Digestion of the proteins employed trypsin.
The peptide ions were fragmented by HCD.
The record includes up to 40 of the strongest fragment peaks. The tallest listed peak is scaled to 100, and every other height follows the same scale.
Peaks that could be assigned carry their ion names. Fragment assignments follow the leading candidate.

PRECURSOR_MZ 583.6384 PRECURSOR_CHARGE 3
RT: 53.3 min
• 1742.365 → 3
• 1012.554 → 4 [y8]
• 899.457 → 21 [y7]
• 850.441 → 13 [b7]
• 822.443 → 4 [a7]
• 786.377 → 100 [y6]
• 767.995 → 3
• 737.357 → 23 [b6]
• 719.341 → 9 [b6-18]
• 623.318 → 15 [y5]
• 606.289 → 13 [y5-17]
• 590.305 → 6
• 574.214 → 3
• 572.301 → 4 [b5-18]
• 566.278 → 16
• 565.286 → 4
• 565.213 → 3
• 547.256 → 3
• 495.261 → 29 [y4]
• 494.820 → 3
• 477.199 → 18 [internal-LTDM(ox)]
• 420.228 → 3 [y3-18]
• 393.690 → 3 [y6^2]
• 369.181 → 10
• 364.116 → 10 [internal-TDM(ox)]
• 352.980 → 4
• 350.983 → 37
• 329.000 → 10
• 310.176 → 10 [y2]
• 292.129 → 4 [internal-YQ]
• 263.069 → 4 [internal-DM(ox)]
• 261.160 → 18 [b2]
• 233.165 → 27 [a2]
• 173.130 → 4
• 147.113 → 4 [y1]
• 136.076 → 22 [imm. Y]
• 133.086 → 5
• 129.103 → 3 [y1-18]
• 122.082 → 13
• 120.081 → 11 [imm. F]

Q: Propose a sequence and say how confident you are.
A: {"IFLTDM(ox)IIYQGQYK": 0.99}

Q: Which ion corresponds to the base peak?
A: m/z: 786.377 | Ion: y6 | Description: the last 6 residues (YQGQYK), charge 1+

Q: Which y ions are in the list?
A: y1, y2, y4, y5, y6, y7 and y8.

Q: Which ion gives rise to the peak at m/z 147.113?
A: The peak at m/z 147.113 is assigned to y1, which represents the last residue (K), charge 1+.

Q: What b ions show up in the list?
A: b2, b6 and b7.